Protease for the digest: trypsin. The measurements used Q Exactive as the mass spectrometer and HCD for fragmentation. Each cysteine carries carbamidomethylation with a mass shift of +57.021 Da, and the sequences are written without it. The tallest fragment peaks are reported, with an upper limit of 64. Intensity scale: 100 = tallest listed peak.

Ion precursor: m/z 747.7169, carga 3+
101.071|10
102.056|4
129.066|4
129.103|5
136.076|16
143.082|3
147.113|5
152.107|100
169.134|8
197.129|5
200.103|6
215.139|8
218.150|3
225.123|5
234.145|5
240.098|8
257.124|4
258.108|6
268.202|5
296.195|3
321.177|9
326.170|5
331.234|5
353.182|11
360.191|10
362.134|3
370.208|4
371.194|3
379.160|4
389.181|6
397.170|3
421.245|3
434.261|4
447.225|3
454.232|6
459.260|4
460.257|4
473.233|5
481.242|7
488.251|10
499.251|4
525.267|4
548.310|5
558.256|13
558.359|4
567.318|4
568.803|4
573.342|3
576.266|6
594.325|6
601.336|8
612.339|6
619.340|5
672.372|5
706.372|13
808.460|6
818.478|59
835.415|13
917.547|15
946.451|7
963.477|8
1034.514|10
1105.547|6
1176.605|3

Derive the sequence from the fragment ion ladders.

With m/z 747.7169 and charge 3+, the precursor has a neutral mass of 2240.129 Da.

y ladder (C-terminus first), start = water + proton (19.018):
y1 147.113: +128.095 = K
y2 234.145: +87.032 = S
y3 321.177: +87.032 = S
y4 434.261: +113.084 = L/I
y5 548.310: +114.049 = N
y6 619.340: +71.030 = A
y7 706.372: +87.032 = S
y8 835.415: +129.043 = E
y9 963.477: +128.062 = Q
y10 1034.514: +71.037 = A
y11 1105.547: +71.033 = A
Gap between the last y ion and the whole peptide (MH+): 1135.59 = unidentified residues

b ladder, starting at 1.007 for a proton, read from the N-terminus:
b? 371.194: +370.187 = unidentified residues
b? 499.251: +128.057 = Q
b? 612.339: +113.088 = L/I
b? 808.460: +196.121 = possibly P + V (order not shown)

Joining the ladders at b 808.460 and y 1105.547: 328.14 = unidentified residues

What the steps support is (370.187 Da)QL(196.121 Da)(328.14 Da)AAQESANLSSK; they leave the rest open. L is written for L/I.

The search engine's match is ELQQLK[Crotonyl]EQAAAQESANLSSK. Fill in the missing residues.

- ELQ: calculated 370.185, observed 370.187
- K[Crotonyl]: calculated 196.121, observed 196.121
- EQA: calculated 328.138, observed 328.14
Total: 2240.128 Da calculated, 2240.129 Da from the precursor.

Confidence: almost certain, 99%
Peak annotations: imm(Q) = 101.071, a(1) = 102.056, y(1)-H2O = 129.103, y(1) = 147.113, a(2) = 215.139, b(2)-H2O = 225.123, y(2) = 234.145, y(3) = 321.177, b(3)-H2O = 353.182, internal-LQQ = 370.208, b(3) = 371.194, y(4) = 434.261, internal-K[Crotonyl]EQ = 454.232, y(9)-H2O++ = 473.233, b(4)-H2O = 481.242, b(4) = 499.251, internal-K[Crotonyl]EQA = 525.267, y(5) = 548.310, internal-QLK[Crotonyl]E = 567.318, b(9)++ = 568.803, b(5)-H2O = 594.325, y(6)-H2O = 601.336, b(5) = 612.339, y(6) = 619.340, y(7) = 706.372, b(6) = 808.460, y(8) = 835.415, y(9)-NH3 = 946.451, y(9) = 963.477, y(10) = 1034.514, y(11) = 1105.547